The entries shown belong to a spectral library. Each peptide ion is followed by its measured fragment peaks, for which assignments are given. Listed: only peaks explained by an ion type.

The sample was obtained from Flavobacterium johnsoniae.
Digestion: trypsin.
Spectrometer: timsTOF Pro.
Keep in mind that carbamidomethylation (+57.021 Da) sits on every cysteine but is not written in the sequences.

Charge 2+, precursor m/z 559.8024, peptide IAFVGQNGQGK
(332.200 134) "b3"
(394.205 59) "y8^2"
(503.258 85) "y5"
(614.284 44) "y6-NH3"
(631.326 29) "y6"
(688.337 999) "y7"
(770.368 29) "b8-NH3"
(787.407 636) "b8"
(934.471 251) "y9"
(988.494 57) "y10-NH3"
(1005.518 388) "y10"
Confidence: very high

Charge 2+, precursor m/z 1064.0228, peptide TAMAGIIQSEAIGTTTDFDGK
(304.134 11) "b3"
(432.195 14) "b5"
(466.227 58) "y4"
(545.279 114) "b6"
(581.255 15) "y5"
(630.364 33) "a7"
(658.359 58) "b7"
(682.298 37) "y6"
(783.356 28) "y7"
(786.425 54) "b8"
(873.450 51) "b9"
(884.412 22) "y8"
(912.462 24) "y18^2"
(941.417 96) "y9"
(984.473 68) "b10-H2O"
(1073.527 121) "b11"
(1125.530 18) "y11"
(1254.580 31) "y12"
(1341.611 13) "y13"
(2127.032 999) "prec"
Confidence: very high